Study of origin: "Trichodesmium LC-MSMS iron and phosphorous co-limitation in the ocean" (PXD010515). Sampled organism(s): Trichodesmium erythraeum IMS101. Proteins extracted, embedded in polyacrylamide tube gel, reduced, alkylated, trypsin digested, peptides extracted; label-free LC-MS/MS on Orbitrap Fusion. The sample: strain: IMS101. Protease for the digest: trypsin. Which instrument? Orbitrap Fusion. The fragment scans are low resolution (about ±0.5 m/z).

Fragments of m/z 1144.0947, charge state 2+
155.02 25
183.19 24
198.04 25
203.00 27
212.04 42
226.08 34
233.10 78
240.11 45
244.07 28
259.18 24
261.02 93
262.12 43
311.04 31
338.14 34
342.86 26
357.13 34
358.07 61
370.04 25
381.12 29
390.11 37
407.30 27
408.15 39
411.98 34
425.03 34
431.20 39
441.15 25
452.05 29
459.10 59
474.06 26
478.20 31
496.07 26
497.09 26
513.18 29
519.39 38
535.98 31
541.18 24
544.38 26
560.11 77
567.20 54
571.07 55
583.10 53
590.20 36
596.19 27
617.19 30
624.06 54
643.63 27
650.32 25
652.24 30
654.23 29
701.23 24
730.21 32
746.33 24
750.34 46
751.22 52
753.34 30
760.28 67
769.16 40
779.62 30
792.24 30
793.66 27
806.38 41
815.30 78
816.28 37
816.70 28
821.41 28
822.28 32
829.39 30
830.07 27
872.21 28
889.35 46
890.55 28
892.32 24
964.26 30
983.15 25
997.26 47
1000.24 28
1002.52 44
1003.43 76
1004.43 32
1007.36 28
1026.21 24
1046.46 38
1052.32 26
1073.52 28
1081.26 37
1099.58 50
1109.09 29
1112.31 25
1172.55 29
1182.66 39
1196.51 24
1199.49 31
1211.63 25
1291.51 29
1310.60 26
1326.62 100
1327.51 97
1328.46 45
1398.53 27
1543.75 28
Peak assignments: 1326.62 is y12, 1327.51 is y12 isotope, 261.02 is b2, 233.10 is a2, 560.11 is y5, 760.28 is y7, 889.35 is y8, 1002.52 is y9, 431.20 is y4, 617.19 is b5, 1172.55 is b10, 1398.53 is b12
ID: IFLENQDTPNILETVENAVK
Match confidence: 0.90
Mods: none
Chemical formula: C101H163N25O35
Theoretical neutral mass: 2286.1743 Da
Mass error: +0.2 ppm
Intensity explained: 20%
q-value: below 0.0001
Stretches of unproven order: I1-F2, L3-N5, Q6-T8, P9-N10, T14-V15, N17-K20